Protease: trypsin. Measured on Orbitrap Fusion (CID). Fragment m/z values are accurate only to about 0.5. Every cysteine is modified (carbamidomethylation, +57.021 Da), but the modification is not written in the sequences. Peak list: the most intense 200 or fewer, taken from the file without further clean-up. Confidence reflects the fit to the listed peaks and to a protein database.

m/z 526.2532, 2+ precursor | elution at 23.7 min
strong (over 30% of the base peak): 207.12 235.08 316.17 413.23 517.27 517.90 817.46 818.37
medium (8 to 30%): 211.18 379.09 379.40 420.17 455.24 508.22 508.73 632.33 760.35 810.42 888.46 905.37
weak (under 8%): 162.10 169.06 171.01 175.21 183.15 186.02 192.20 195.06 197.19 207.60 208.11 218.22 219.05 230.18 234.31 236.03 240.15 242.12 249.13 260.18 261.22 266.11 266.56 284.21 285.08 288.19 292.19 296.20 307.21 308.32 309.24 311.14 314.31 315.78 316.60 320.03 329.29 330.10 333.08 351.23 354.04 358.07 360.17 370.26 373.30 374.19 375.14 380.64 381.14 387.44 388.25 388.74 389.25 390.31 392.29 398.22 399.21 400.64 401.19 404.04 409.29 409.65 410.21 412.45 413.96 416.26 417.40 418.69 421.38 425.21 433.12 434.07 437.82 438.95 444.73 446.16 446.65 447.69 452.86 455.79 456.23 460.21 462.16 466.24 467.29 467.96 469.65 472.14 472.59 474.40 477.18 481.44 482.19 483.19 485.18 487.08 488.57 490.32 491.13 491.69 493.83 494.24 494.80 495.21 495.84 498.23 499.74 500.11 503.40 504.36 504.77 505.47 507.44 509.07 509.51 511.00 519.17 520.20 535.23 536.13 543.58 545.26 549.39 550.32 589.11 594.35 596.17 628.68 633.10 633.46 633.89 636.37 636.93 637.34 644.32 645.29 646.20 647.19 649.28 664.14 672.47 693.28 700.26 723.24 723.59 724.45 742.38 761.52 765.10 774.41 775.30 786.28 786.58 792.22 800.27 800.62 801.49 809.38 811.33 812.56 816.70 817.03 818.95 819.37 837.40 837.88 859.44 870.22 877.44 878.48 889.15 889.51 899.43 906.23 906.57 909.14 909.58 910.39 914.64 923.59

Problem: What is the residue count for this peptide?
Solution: 9 amino acid residues.

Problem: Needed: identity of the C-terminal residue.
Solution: K, that is, lysine.

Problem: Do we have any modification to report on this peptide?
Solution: No, nothing to report.

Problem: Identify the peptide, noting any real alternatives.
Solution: YAGQDEQIK - 0.99

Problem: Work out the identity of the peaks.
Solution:
m/z 207.12: a(2)
m/z 235.08: b(2)
m/z 260.18: y(2)
m/z 292.19: b(3)
m/z 370.26: y(3)-H2O
m/z 388.25: y(3)
m/z 420.17: b(4)
m/z 535.23: b(5)
m/z 536.13: b(5) iso1
m/z 632.33: y(5)
m/z 664.14: b(6)
m/z 742.38: y(6)-H2O
m/z 760.35: y(6)
m/z 761.52: y(6) iso1
m/z 792.22: b(7)
m/z 817.46: y(7)
m/z 818.37: y(7) iso1
m/z 888.46: y(8)
m/z 905.37: b(8)
m/z 906.23: b(8) iso1

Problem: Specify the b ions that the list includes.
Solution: b2, b3, b4, b5, b6, b7 and b8.